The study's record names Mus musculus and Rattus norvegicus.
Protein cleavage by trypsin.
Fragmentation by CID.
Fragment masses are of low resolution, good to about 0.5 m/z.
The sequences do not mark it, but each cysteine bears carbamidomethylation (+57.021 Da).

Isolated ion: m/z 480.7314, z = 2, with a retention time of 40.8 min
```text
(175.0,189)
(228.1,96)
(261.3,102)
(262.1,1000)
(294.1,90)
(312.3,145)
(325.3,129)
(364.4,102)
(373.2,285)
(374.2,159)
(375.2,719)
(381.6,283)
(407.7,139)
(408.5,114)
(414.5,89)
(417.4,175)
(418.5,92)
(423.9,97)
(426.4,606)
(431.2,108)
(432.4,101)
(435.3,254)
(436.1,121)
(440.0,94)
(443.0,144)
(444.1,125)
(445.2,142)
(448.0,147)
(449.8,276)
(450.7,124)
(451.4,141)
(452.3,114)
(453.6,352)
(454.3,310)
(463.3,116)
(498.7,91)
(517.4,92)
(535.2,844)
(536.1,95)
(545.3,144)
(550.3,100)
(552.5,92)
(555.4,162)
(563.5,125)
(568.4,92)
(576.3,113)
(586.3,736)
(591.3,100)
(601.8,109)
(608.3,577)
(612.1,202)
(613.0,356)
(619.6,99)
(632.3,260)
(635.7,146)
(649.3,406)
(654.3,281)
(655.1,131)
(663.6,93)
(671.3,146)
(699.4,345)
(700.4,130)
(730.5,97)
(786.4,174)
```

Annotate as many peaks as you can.
- 175.0: y1 +R
- 262.1: y2 +S
- 375.2: y3 +L
- 535.2: y4 +C
- 649.3: y5 +N
- 325.3: y5^2
- 586.3: b5
- 699.4: b6 +L
- 786.4: b7 +S
- 294.1: b3-18
- 536.1: y4 isotope
- 700.4: b6 isotope

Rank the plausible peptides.
(-17.03)-QSLNCLSR
Assignment confidence: confident

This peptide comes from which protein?
Glutathione S-transferase LANCL1 (Lancl1, O89112, Mus musculus), residues 94 to 101.

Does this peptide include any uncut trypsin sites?
It has none.